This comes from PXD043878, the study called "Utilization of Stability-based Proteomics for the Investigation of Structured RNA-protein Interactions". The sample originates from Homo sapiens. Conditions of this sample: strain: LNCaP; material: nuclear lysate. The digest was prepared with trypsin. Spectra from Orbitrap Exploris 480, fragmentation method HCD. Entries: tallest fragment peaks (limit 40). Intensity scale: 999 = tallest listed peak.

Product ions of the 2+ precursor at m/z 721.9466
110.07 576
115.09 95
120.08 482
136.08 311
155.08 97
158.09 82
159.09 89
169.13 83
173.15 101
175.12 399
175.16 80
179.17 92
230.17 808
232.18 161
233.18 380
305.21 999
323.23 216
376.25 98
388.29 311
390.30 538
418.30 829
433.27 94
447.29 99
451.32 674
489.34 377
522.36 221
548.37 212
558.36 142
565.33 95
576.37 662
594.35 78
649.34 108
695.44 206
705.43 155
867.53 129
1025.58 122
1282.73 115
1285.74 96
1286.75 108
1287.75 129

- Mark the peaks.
  - 120.08: Imm-F
- 305.21: whole tag
- 390.30: a1
- 418.30: b1
- 451.32: y1
- 489.34: b2
- 522.36: y2
- 548.37: a3
- 558.36: b3-18
- 576.37: b3
- 705.43: b4-18
- 867.53: y5

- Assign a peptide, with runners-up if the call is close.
  [+304.2071]-IASFPTAK[+304.2071] [99%]